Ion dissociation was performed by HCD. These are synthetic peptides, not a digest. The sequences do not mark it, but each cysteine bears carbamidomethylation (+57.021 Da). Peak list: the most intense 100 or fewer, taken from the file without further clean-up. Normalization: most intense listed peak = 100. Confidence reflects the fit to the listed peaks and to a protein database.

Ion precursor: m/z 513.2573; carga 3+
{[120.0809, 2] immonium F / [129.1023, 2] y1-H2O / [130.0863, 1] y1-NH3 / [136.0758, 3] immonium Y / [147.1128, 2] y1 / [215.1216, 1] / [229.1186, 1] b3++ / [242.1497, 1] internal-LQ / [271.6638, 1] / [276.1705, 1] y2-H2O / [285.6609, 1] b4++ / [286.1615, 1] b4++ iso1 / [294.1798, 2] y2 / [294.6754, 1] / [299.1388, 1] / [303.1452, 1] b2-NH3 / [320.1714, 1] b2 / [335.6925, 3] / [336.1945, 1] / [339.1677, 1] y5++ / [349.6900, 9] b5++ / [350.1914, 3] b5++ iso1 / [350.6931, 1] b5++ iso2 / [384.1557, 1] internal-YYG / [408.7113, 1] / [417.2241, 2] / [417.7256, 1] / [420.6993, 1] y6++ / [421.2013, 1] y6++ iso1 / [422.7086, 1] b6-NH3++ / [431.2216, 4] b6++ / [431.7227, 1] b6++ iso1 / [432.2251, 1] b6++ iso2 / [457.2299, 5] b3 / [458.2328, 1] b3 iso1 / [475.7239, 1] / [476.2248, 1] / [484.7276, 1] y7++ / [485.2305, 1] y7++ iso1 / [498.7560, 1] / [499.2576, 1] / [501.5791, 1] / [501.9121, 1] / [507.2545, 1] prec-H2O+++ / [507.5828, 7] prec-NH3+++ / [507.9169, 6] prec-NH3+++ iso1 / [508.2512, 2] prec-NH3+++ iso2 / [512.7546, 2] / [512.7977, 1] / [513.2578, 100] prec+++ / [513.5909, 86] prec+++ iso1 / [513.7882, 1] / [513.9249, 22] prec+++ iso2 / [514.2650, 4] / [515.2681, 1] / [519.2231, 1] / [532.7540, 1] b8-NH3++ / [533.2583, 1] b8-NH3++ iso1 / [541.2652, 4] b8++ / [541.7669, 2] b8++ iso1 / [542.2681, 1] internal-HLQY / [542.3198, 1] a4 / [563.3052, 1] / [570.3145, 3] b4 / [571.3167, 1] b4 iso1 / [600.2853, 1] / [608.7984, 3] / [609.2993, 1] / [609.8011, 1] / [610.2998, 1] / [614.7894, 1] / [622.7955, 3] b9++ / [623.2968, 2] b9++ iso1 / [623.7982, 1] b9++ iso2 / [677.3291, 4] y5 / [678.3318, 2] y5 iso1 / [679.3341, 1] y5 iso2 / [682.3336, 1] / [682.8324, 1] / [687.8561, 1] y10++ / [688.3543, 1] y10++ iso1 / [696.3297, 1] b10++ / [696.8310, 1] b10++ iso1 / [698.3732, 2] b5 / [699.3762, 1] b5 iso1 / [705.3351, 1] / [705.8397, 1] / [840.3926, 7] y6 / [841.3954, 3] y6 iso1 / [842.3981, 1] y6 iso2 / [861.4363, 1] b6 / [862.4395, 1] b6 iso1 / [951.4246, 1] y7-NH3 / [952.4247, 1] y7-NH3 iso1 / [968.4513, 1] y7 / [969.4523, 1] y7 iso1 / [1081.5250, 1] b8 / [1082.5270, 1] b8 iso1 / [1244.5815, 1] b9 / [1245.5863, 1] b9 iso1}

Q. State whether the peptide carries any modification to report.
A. The answer is no.

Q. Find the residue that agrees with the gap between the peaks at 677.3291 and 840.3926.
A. Measured gap 163.0635 versus residue mass 163.0633: a match to tyrosine (Y).

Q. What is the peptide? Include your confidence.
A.
#1 YRHLQYYGYFK 99%

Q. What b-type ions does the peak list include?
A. b2, b3, b4, b5, b6, b8, b9 and b10.

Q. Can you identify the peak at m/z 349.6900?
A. The ion observed at m/z 349.6900 is b5++. It represents the first 5 residues (YRHLQ), charge 2+.

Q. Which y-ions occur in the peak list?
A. y1, y2, y5, y6, y7 and y10.